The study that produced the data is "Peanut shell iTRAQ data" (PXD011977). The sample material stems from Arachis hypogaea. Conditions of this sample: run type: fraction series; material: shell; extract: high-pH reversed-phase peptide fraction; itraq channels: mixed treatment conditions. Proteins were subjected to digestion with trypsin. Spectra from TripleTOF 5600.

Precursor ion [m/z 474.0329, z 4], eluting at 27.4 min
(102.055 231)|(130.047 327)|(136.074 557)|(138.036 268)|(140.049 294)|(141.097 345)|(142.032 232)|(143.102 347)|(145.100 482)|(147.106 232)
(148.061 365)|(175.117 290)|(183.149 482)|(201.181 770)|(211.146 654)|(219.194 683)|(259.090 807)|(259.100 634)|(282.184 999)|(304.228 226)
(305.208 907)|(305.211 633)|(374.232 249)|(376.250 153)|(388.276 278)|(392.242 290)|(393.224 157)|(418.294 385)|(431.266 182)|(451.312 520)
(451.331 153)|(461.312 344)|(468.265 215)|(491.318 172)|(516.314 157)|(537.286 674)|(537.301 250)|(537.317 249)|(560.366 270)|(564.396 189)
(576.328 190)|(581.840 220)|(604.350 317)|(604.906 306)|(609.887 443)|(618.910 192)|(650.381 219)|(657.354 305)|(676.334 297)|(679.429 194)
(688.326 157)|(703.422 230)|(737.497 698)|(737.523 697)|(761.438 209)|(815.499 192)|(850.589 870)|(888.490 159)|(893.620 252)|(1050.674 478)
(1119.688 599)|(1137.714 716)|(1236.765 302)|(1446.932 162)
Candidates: {"(+304.21)-K(+304.21)LAESVPLAVEE": 0.99}
Elemental formula: C71[13C]14H145N19[15N]2O26
Matched intensity: 33%
Cleavages seen: 8 of 11
Residues the ladder does not order: P7-L8, A9-E11
Interpreted peaks:
- 148.061: y1+ +E
- 657.354: y6+
- 737.523: b1+ +(+304.21)-K(+304.21)
- 850.589: b2+ +L
- 461.312: b3++ +A
- 1050.674: b4+ +E
- 1137.714: b5+ +S
- 1236.765: b6+ +V
- 1446.932: b8+ +PL
- 259.090: y2-H2O+
- 1119.688: b5-H2O+
- 609.887: b6-H2O++
- 282.184: int(PLA)
- 102.055: imm. E
- 305.211: intact tag